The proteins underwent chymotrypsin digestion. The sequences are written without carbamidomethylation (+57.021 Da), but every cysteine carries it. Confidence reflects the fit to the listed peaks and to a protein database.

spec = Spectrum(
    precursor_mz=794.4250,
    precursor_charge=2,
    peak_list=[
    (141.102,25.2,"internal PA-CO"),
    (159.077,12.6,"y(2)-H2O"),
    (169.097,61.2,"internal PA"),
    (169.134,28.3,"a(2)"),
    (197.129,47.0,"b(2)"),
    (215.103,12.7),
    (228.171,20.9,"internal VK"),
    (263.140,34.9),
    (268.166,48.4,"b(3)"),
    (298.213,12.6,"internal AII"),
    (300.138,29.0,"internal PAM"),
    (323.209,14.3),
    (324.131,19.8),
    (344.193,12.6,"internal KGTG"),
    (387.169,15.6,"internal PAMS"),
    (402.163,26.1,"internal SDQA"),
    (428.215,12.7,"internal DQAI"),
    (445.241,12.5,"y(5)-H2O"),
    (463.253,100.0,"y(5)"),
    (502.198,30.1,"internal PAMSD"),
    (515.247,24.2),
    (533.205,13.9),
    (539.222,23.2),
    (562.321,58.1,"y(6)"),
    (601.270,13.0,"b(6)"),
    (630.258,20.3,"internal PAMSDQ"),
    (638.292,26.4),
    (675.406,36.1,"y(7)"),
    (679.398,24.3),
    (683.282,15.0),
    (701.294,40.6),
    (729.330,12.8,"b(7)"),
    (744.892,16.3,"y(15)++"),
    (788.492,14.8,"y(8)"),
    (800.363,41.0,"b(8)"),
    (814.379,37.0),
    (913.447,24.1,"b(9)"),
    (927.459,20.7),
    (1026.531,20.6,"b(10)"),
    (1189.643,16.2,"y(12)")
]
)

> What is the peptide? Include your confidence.
#1 VPAMSDQAIIVKGTGT	0.99

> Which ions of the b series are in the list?
b2, b3, b6, b7, b8, b9 and b10.

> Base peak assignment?
It is y(5) at m/z 463.253: the last 5 residues (KGTGT), charge 1+.